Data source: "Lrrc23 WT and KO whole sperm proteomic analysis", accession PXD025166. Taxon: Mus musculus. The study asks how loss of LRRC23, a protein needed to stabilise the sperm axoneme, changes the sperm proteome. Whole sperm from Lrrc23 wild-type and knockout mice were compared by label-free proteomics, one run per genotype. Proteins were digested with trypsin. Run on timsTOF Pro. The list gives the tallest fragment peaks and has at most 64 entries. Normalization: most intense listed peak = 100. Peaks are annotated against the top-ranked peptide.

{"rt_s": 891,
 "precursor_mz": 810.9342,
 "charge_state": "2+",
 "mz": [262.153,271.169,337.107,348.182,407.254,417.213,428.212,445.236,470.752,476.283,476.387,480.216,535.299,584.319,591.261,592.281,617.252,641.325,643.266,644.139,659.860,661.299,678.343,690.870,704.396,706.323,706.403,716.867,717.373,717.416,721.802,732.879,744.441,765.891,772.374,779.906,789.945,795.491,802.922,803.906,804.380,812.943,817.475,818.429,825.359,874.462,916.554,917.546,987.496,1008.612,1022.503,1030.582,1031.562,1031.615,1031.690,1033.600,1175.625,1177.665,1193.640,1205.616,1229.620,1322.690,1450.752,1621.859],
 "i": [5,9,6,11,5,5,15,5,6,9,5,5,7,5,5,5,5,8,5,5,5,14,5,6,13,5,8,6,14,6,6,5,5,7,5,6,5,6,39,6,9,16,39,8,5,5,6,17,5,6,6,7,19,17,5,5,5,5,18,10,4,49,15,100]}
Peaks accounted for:
- y(2), 262.153
- y(4), 476.283
- y(6), 704.396
- y(7), 817.475
- y(8), 916.554
- y(9), 1030.582
- y(10), 1193.640
- y(11), 1322.690
- y(12), 1450.752
- b(3), 428.212
- b(6), 804.380
- y(10)-18, 1175.625
- y(12)-18^2, 716.867
- y(12)-17^2, 717.373
- b(10)-17, 1229.620
Possible identities:
1. [Carbamidomethyl]-IQEYNVLLDTLSR (confidence 90%)
PTMs: carbamidomethylation on the N-terminus; Elemental formula: C71H117N19O24; Monoisotopic mass: 1619.8519 Da; Error: +1.2 ppm; Matched intensity: 31%; Backbone bonds with an ion: 9 of 12; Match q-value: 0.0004; Species: Mus musculus; Observed mass: 1619.854 Da; Residues the ladder does not order: L8-D9, T10-L11, S12-R13